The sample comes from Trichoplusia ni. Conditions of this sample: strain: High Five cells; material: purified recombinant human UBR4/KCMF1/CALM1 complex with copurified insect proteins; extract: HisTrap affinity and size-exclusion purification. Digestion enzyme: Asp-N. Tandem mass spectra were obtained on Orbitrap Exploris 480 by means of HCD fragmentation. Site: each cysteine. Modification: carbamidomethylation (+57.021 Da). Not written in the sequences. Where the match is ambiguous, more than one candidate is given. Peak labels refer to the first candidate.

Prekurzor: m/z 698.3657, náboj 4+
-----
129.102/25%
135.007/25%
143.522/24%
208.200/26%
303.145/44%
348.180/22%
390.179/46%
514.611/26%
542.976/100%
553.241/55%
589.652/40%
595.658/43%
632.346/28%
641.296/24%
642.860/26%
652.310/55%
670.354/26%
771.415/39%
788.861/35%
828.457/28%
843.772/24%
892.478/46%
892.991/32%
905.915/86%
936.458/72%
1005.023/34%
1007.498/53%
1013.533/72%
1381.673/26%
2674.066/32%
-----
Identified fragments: {"303.145": "y2 +HF", "390.179": "y3 +S", "553.241": "y4 +Y", "652.310": "y5 +V", "936.458": "y9", "1007.498": "y10 +A", "642.860": "b10 2+", "771.415": "b12 2+ +EQ", "514.611": "b12 3+", "892.478": "b14 2+ +LE", "1013.533": "b18 2+", "1005.023": "b18-NH3 2+"}
Assignment: DRPFNKERLKEQLEAGGGIVYSHF
Confidence: 90%
Elemental formula: C125H192N36O37
Mass error: +3.1 ppm
Bonds covered: 9 of 23
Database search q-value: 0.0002
Protein match: Uncharacterized protein LOC113493835 (LOC113493835, A0A7E5VHI4)
Position in protein: 1040-1063
Taxon: Trichoplusia ni
Neutral mass: 2789.434 Da
Residues whose order the peaks leave open: D1-K10, E11-Q12, L13-E14, H23-F24